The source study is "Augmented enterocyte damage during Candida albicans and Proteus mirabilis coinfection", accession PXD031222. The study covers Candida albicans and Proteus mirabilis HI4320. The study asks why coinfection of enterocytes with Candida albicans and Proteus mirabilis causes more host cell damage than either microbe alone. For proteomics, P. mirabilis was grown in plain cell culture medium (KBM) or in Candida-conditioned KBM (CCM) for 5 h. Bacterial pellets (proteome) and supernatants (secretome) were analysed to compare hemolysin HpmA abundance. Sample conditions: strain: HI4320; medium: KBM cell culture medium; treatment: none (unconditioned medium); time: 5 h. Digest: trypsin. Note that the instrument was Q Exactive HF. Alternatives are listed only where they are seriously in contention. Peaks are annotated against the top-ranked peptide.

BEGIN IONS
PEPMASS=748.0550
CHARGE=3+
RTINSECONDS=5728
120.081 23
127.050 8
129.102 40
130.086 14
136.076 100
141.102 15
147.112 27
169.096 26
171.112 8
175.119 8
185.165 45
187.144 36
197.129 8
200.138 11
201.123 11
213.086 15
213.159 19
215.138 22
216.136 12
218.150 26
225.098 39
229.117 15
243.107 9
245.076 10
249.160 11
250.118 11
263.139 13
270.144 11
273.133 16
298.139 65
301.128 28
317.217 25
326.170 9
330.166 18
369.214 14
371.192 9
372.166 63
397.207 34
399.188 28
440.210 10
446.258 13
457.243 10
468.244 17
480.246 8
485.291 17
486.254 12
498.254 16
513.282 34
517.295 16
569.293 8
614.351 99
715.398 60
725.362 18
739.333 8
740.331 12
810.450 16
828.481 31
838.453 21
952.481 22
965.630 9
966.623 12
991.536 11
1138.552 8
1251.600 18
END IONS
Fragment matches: y1 +K 147.112; y2 +A 218.150; y3 +V 317.217; y4 +E 446.258; y5 +A 517.295; y6 +P 614.351; y7 +T 715.398; y8 +L 828.481; y9 +Y 991.536; b2 +LV 213.159; b4 +YH 513.282; b6 +PD 725.362; b7 +I 838.453; b8 +N 952.481; b10++ +QG 569.293; b11 +N 1251.600; y1-H2O 129.102; y1-NH3 130.086; y2-H2O 200.138; y2-NH3 201.123; a2 185.165; a7 810.450; internal-PA-CO 141.102; internal-PA 169.096; internal-VA 171.112; internal-LT-CO 187.144; internal-LT-H2O 197.129; internal-PD 213.086; internal-LT 215.138; internal-DI 229.117; internal-NQ 243.107; internal-VY 263.139; internal-TPA 270.144; internal-YH-CO 273.133; internal-PAE 298.139; internal-YH 301.128; internal-PDI 326.170; internal-AEVA 371.192; internal-PAEV 397.207; internal-TPAE 399.188; internal-PDIN 440.210; internal-PAEVA 468.244; immonium Y 136.076
Putative IDs: {"LVYHPDINQGNYLTPAEVAK": "99%"}
Elemental formula: C102H156N26O31
Theoretical neutral mass: 2241.1430 Da
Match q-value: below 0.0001
Observed mass: 2241.143 Da
Order taken from the database: L1-V2, Y3-H4, P5-D6, Q9-G10